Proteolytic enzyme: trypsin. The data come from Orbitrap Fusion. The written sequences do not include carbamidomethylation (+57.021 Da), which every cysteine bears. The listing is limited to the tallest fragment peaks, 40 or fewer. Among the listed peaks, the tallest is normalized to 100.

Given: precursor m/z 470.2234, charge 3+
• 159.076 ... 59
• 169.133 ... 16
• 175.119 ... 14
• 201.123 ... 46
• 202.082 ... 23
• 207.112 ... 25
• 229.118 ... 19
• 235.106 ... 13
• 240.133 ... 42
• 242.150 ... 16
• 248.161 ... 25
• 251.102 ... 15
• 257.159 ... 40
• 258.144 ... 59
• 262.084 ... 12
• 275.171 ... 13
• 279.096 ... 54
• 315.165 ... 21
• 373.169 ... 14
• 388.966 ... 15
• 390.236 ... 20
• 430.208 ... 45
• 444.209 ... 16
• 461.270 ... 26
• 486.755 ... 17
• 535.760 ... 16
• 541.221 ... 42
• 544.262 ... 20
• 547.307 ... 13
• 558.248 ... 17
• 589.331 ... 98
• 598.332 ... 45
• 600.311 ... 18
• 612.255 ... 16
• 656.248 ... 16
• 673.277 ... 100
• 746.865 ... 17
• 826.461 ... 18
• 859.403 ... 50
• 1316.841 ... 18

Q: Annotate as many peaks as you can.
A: 159.076 b2+, 248.161 y2+, 315.165 internal AAAT, 390.236 y4+, 430.208 y8++, 461.270 y5+, 486.755 y9++, 535.760 y10-NH3++, 544.262 y10++, 598.332 y6+, 859.403 y8+

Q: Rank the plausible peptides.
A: SAYDLTCHAAATK
Assignment confidence: 99%

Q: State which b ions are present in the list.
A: b2.